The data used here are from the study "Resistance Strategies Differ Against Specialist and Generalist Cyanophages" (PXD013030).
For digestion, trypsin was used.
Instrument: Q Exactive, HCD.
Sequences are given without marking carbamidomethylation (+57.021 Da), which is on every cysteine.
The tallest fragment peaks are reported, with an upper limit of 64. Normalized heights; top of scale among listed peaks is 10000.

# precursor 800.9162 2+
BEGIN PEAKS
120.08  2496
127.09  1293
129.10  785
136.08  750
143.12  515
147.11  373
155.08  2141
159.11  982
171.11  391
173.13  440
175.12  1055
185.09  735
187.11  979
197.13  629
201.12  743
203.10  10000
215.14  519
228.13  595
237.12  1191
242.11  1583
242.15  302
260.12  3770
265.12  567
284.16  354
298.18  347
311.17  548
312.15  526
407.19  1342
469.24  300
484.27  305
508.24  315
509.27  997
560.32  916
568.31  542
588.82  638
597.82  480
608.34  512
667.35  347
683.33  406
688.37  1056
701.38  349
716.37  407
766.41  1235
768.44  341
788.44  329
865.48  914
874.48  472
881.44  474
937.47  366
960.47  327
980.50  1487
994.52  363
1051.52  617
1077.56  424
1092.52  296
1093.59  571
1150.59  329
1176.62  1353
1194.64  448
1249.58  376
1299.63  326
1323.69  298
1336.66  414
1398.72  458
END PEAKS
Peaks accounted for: y2 +PS at 203.10; y3 +G at 260.12; y4 +F at 407.19; y5 +T at 508.24; b2 +VP at 197.13; b3 +T at 298.18; b5 +PN at 509.27; b6 +V at 608.34; b8 +SA at 766.41; b9 +V at 865.48; b10 +D at 980.50; b11 +L at 1093.59; b12 +T at 1194.64; b14 +FG at 1398.72; y2-H2O at 185.09; y3-H2O at 242.11; b12-H2O at 1176.62; b13-H2O at 1323.69; int. GP-CO at 127.09; int. AV-CO at 143.12; int. GP at 155.08; int. VS-CO at 159.11; int. AV at 171.11; int. VS at 187.11; int. LT at 215.14; int. PNV at 311.17; int. PNVSA at 469.24; int. PNVSAV at 568.31; F immonium at 120.08
Sequences that fit:
* VPTPNVSAVDLTFGPS: 0.99
Mods: none
Formula: C72H113N17O24
Bond coverage: 11 of 15
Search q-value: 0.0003
Precursor neutral mass: 1599.818 Da
Residues whose order the peaks leave open: V1-P2, P4-N5, S7-A8, P15-S16